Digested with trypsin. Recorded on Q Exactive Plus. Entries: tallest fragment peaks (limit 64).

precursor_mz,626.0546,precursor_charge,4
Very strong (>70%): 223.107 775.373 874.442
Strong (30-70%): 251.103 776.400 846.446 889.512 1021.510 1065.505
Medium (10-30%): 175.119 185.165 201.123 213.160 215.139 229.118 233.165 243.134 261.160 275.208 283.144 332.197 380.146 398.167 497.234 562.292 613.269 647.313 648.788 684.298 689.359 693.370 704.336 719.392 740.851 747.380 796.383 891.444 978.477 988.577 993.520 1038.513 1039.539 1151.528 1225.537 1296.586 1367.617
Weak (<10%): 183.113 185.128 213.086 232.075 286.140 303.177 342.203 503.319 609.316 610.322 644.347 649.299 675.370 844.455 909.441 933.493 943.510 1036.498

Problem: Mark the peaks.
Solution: 275.21 -> y2 +KK, 503.32 -> y4 +EV, 719.39 -> y6 +TD, 891.44 -> y8 +GD, 978.48 -> y9 +S, 1065.51 -> y10 +S, 1225.54 -> y11 +C[Carbamidomethyl], 613.27 -> y11 2+, 648.79 -> y12 2+ +A, 1367.62 -> y13 +A, 740.85 -> y14 2+ +L, 647.31 -> b5, 704.34 -> b6 +G, 775.37 -> b7 +A, 874.44 -> b8 +V, 1021.51 -> b9 +F, 747.38 -> a7, 846.45 -> a8, 993.52 -> a9, 332.20 -> internal FLA

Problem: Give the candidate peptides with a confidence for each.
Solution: VRFEDGAVFLAAC[Carbamidomethyl]SSGDTDEVKK
Posterior probability: 0.99
Competing matches: none

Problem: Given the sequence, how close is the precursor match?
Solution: Since the calculated m/z is 626.0549, the error works out to -0.4 ppm.

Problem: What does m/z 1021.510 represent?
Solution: The peak at m/z 1021.510 comes from b9, that is, the first 9 residues (VRFEDGAVF), charge 1+.